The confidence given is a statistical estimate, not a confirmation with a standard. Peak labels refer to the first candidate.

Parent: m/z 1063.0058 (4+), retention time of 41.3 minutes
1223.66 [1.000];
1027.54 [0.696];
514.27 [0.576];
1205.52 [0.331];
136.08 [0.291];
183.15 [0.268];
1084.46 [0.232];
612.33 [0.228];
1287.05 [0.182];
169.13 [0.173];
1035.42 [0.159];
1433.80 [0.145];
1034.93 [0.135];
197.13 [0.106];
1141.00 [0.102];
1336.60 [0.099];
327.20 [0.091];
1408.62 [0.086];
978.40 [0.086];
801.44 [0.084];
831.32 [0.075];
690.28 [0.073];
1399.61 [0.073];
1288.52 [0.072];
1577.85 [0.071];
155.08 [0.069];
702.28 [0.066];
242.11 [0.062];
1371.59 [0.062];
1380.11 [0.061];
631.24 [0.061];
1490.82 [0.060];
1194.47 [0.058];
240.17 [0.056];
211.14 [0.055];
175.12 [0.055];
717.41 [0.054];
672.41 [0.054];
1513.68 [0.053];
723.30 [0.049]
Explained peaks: 175.12 y1, 672.41 y6, 801.44 y7, 1027.54 y9, 514.27 y9^2, 1223.66 y11, 612.33 y11^2, 1433.80 y13, 717.41 y13^2, 1490.82 y14, 1577.85 y15, 631.24 b5, 702.28 b6, 831.32 b7, 978.40 b8, 1194.47 b10, 1034.93 b17^2, 690.28 b17^3, 1084.46 b18^2, 723.30 b18^3, 1141.00 b19^2, 1205.52 b20^2, 1287.05 b21^2, 1336.60 b22^2, 1380.11 b23^2, 1408.62 b24^2, 1513.68 b26^2, 1371.59 b23-NH3^2, 1399.61 b24-H2O^2, 155.08 GP internal, 169.13 PV-CO internal, 183.15 PI-CO internal, 197.13 PV internal, 211.14 PI internal, 242.11 SGP internal, 136.08 immonium Y
ID: SENHYAEFSEC(+71.04)SMKPQEVLEYVSGPIPVPEEGEVLVR - 65%
Measured neutral mass: 4247.994 Da

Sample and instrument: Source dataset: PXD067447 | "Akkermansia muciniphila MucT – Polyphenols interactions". The origin of the sample is Akkermansia muciniphila ATCC BAA-835. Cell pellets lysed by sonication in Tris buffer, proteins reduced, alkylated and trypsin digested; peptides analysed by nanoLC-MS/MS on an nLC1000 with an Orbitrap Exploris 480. The sample: strain: MucT (ATCC BAA-835); material: cells; medium: basal medium; treatment: vehicle control; time: 21 h. The proteins underwent trypsin digestion. Peptides were fragmented with HCD and the spectra were recorded on Orbitrap Exploris 480.